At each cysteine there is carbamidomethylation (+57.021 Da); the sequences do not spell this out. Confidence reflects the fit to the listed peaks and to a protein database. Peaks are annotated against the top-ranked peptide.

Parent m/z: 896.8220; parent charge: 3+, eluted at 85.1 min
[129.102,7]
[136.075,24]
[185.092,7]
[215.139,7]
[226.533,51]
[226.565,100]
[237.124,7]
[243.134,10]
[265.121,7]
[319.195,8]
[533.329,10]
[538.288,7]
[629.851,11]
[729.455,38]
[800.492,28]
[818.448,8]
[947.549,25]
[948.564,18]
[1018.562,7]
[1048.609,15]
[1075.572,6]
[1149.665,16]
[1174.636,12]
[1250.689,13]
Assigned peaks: 129.102 [y1-18], 136.075 [imm Y], 215.139 [a2], 243.134 [b2], 319.195 [y3], 533.329 [y5], 538.288 [b10^2+], 729.455 [y7], 800.492 [y8], 818.448 [b7], 947.549 [y9], 1018.562 [b9], 1048.609 [y10], 1075.572 [b10], 1149.665 [y11], 1174.636 [b11], 1250.689 [y12]
Putative peptide: IENGKYISLGVTYTTTFAPVTLTAK - firm, 99%
Molecular formula: C124H198N28O38 | Intensity explained: 54% | Cleavages seen: 13 of 24 | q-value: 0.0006 | Organism: Fervidobacterium changbaicum | Order taken from the database: I1-E2, N3-I7, S8-L9, T12-Y13, P19-V20, T21-L22, T23-K25

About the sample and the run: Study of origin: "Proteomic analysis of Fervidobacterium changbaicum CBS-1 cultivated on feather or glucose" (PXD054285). Derived from Fervidobacterium changbaicum. The sample: strain: CBS-1; genome: CP026721. Enzyme: trypsin. Mass spectrometer: Orbitrap Exploris 480.